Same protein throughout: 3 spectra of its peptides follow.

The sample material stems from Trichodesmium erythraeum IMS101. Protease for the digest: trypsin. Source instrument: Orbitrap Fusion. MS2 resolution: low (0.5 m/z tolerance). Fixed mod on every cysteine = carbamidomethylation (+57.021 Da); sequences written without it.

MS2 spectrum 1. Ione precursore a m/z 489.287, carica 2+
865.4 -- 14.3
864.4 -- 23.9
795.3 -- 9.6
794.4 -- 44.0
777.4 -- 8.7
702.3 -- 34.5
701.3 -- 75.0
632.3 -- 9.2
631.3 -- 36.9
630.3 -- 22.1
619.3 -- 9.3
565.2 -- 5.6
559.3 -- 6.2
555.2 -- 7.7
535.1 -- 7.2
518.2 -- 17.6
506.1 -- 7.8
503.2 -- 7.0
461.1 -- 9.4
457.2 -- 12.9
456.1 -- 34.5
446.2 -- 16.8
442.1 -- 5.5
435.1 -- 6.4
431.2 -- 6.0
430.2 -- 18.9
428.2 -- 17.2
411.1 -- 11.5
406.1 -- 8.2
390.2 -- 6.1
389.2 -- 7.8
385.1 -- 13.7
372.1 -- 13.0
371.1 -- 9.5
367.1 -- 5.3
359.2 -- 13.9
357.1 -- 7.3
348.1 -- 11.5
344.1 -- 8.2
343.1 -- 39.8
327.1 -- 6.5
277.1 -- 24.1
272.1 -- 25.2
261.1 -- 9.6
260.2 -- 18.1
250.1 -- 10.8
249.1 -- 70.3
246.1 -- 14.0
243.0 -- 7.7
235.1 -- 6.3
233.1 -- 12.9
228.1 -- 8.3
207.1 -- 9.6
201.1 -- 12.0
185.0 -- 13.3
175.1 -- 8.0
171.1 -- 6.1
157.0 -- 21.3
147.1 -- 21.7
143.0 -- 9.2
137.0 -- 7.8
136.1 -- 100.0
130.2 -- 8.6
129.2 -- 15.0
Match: IYAAEALVK (0.99)
Fragment ions: 136.1 [Y immonium], 147.1 [y1], 228.1 [y2-H2O], 246.1 [y2], 249.1 [a2], 277.1 [b2], 348.1 [b3], 359.2 [y3], 430.2 [y4], 431.2 [y4 isotope], 559.3 [y5], 619.3 [b6], 630.3 [y6], 701.3 [y7], 702.3 [y7 isotope], 864.4 [y8], 865.4 [y8 isotope]

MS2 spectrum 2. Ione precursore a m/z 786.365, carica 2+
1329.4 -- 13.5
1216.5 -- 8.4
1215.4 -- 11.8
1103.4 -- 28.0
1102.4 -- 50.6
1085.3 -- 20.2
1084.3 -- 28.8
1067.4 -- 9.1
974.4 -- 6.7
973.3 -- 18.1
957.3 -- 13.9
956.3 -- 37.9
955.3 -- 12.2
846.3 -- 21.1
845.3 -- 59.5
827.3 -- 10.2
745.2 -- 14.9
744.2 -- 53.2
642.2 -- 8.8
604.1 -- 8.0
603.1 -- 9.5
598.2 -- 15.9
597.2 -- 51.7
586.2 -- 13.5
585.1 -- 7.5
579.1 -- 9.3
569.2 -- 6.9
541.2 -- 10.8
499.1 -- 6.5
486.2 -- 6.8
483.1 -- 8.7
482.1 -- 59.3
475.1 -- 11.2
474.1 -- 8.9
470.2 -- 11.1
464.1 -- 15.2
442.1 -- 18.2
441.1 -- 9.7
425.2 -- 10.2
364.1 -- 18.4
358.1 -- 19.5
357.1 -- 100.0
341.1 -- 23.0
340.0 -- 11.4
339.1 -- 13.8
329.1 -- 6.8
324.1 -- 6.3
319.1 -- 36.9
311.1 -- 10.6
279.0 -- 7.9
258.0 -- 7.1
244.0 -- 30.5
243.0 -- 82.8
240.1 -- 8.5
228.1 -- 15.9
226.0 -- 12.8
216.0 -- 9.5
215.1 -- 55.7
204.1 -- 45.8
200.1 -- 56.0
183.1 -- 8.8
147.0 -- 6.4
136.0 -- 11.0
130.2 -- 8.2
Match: IENIEQTFDYDGK (0.99)
Fragment ions: 136.0 [Y immonium], 147.0 [y1], 204.1 [y2], 215.1 [a2], 226.0 [b2-NH3], 243.0 [b2], 319.1 [y3], 329.1 [a3], 339.1 [b3-H2O], 357.1 [b3], 358.1 [b3 isotope], 442.1 [a4], 464.1 [y4-H2O], 470.2 [b4], 482.1 [y4], 483.1 [y4 isotope], 579.1 [y5-H2O], 597.2 [y5], 598.2 [y5 isotope], 744.2 [y6], 745.2 [y6 isotope], 827.3 [y7-H2O], 845.3 [y7], 846.3 [y7 isotope], 955.3 [y8-H2O], 973.3 [y8], 974.4 [y8 isotope], 1084.3 [y9-H2O], 1102.4 [y9], 1103.4 [y9 isotope], 1215.4 [y10], 1216.5 [y10 isotope], 1329.4 [y11]

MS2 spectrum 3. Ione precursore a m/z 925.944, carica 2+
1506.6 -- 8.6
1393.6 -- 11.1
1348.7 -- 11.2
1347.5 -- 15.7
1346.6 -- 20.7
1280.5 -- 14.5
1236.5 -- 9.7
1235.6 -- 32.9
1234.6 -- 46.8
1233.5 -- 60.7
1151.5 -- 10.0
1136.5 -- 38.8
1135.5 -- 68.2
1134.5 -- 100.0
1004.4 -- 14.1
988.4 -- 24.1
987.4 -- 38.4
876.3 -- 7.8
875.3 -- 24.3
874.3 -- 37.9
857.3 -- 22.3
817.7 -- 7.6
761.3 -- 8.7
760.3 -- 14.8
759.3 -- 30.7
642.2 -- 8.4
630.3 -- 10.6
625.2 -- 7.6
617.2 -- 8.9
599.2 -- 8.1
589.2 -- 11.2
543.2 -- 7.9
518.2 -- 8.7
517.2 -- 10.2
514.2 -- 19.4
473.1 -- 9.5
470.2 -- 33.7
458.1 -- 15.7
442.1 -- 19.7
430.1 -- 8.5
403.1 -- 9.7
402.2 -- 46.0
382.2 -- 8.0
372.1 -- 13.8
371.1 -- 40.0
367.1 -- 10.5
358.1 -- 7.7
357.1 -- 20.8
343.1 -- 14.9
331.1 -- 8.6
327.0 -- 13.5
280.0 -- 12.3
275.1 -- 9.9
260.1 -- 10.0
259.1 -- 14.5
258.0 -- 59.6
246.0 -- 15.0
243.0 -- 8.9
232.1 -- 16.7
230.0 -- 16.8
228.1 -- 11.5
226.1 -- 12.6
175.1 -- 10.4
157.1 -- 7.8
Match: TPQMIEFFSQQFGYK (0.99)
Fragment ions: 327.0 [b3], 367.1 [y3], 430.1 [a4], 458.1 [b4], 514.2 [y4], 543.2 [a5], 625.2 [y5-NH3], 642.2 [y5], 817.7 [y13-H2O^2+], 857.3 [y7], 987.4 [y8-NH3], 988.4 [y8-NH3 isotope], 1004.4 [y8], 1134.5 [y9-NH3], 1135.5 [y9-NH3 isotope], 1151.5 [y9], 1280.5 [y10], 1393.6 [y11], 1506.6 [y12-H2O]

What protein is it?
Aminopeptidase N (Tery_0295, Q119P9).

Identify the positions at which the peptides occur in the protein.
IENIEQTFDYDGK (80-92), TPQMIEFFSQQFGYK (245-259), IYAAEALVK (573-581).

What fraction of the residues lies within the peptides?
Coverage = 37/866 residues = 4%.